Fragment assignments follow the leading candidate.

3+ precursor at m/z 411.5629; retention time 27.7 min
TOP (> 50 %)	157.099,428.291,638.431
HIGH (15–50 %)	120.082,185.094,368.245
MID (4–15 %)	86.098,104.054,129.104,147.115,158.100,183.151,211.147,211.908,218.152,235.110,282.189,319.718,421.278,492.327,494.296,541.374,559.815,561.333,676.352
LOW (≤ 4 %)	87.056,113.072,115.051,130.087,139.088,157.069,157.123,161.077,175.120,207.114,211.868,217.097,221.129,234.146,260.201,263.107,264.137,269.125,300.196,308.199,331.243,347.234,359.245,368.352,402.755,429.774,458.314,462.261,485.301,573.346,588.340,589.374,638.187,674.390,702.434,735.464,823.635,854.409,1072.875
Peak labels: y1 175.120, y3 359.245, y4 458.314, y6 702.434, y7++ 429.774, y8++ 494.296, y9++ 559.815, b2 115.051, a2 87.056, immonium L/I 86.098, immonium M 104.054, immonium F 120.082
Suggested sequence: GGMERPFVLAR
Match confidence: fairly high, 90%
PTMs: none
Error: +14.0 ppm
Matched intensity: 13%
Bonds covered: 7 of 10
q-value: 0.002
From protein: Neutral alpha-glucosidase AB (GANAB, Q14697)
Observed mass: 1231.667 Da
Order not shown by the fragments: P6-F7, L9-A10

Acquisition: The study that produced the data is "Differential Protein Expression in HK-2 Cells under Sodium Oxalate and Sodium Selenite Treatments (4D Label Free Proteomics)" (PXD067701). Origin (species): Homo sapiens. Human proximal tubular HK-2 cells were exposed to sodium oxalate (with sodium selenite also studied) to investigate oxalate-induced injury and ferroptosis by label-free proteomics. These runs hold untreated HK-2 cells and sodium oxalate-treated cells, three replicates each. Sample conditions: strain: HK-2; material: cells. Protein cleavage by trypsin. Spectra from Q Exactive, fragmentation method HCD.